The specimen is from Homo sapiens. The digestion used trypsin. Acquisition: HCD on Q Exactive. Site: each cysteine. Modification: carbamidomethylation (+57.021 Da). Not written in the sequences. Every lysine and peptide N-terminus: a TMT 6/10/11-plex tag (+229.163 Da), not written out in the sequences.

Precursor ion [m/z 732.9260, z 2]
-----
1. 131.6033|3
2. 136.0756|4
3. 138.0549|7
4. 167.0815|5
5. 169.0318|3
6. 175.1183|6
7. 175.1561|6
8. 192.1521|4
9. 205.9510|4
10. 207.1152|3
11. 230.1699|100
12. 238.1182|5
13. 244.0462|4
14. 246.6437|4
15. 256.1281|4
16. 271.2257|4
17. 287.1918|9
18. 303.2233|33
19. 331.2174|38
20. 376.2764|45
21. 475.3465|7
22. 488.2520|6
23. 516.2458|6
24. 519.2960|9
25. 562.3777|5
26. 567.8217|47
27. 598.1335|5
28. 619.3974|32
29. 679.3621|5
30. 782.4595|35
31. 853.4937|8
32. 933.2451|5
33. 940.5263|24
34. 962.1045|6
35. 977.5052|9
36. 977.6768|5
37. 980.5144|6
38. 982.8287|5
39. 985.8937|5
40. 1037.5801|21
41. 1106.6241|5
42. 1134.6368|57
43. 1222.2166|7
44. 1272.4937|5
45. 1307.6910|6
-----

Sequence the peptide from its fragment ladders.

The precursor sits at m/z 732.9260 with charge 2+, so the neutral mass is 1463.837 Da.

y ions read from the C-terminal end; the starting point is water plus a proton (19.018):
y1 376.2764: +357.2586 = K(+229.16)
y2 475.3465: +99.0701 = V
y3 562.3777: +87.0312 = S
y4 619.3974: +57.0197 = G
y5 782.4595: +163.0621 = Y
y6 853.4937: +71.0342 = A
y7 940.5263: +87.0326 = S
y8 1037.5801: +97.0538 = P
y9 1134.6368: +97.0567 = P
How far from the last y ion to MH+? 330.21 = T with the terminal +229.16

The peptide in the match is TPPSAYGSVK, at 1463.839 Da by calculation.

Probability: 0.99
Interpreted peaks: 136.08 imm(Y); 230.17 tag ion; 238.12 PSA-H2O internal; 256.13 PSA internal; 303.22 a1+; 331.22 b1+; 376.28 y1+; 475.35 y2+; 516.25 PPSAY internal; 519.30 y8++; 562.38 y3+; 567.82 y9++; 619.40 y4+; 782.46 y5+; 853.49 y6+; 940.53 y7+; 1037.58 y8+; 1134.64 y9+